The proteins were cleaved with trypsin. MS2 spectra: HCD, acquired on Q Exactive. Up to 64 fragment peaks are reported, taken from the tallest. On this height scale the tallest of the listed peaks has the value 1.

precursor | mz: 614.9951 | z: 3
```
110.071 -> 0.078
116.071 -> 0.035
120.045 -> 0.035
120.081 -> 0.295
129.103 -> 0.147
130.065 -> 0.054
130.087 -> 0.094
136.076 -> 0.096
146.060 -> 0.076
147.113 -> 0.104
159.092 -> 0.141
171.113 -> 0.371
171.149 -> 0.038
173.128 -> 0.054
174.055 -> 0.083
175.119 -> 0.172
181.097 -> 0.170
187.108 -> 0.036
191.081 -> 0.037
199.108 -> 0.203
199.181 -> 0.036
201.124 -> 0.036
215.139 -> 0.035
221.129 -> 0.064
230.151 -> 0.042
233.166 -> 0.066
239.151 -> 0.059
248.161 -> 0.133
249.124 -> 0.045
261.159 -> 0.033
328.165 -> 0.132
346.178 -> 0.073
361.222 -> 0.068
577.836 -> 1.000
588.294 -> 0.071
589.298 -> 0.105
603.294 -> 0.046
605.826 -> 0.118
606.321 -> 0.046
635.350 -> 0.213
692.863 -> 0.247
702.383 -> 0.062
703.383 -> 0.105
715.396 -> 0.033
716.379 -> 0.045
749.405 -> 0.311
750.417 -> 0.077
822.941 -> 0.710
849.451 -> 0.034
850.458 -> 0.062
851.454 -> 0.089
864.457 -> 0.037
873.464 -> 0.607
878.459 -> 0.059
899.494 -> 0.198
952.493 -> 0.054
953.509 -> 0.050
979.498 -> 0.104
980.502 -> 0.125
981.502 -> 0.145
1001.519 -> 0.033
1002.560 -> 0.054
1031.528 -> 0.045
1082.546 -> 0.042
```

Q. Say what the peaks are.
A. 175.119 y1 +R, 361.222 y3 +SV, 899.494 y8, 577.836 y10 2+ +VR, 635.350 y11 2+ +D, 692.863 y12 2+ +D, 749.405 y13 2+ +I, 822.941 y14 2+ +F, 873.464 y15 2+ +T, 199.108 b2 +PT, 346.178 b3 +F, 864.457 y15-H2O 2+, 181.097 b2-H2O, 328.165 b3-H2O, 171.113 a2, 187.108 int. SV, 221.129 int. TF-CO, 233.166 int. FI-CO, 249.124 int. TF, 261.159 int. FI, 120.081 imm F

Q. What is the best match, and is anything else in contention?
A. PTFIDDVRPVNVESVR (99%)

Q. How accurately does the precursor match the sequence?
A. Calculated m/z 614.9951 implies an error of 0.0 ppm.

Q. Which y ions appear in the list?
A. y1, y3, y8, y10, y11, y12, y13, y14 and y15.